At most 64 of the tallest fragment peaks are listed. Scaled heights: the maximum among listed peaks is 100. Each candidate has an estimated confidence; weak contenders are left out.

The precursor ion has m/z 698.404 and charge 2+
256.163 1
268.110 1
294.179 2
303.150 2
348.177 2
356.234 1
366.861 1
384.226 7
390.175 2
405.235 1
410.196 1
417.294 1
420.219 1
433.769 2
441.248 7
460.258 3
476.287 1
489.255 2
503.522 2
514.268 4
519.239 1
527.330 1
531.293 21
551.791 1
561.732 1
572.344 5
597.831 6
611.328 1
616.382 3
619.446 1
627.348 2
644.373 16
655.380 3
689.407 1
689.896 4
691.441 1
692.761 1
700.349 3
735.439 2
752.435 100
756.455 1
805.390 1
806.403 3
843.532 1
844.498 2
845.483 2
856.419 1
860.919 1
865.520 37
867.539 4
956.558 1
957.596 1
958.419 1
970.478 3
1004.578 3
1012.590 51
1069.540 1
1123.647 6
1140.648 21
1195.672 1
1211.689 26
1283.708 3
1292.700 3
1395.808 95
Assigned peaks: 294.179 y2+ +FK; 441.248 y3+ +F; 655.380 y4+ +K[hydroxyisobutyryl]; 752.435 y5+ +P; 865.520 y6+ +I; 1012.590 y7+ +F; 1140.648 y8+ +Q; 1211.689 y9+ +A; 256.163 b3+ +LAA; 384.226 b4+ +Q; 531.293 b5+ +F; 644.373 b6+ +I; 597.831 y9-NH3++; 514.268 b5-NH3+; 627.348 b6-NH3+; 616.382 a6+; 689.407 parent-H2O++; 689.896 parent-NH3++; 1395.808 parent+; 460.258 int. AQFI; 572.344 int. FIPK[hydroxyisobutyryl]
Sequences that fit:
* LAAQFIPK[hydroxyisobutyryl]FFK, fairly high, 90%
PTMs: hydroxyisobutyrylation on K8
Molecular formula: C71H106N14O15
Monoisotopic mass: 1394.7962 Da
Intensity explained: 85%
Bonds covered: 8 of 10
Residues the ladder does not order: L1-A2, F10-K11

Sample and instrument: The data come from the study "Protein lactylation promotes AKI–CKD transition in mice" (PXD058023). Organism: Mus musculus. Recorded for this sample: material: kidney. The digesting enzyme was trypsin. The peptides were measured on timsTOF Pro. Fragment m/z values are singly charged equivalents where a charge could be assigned, and as recorded otherwise.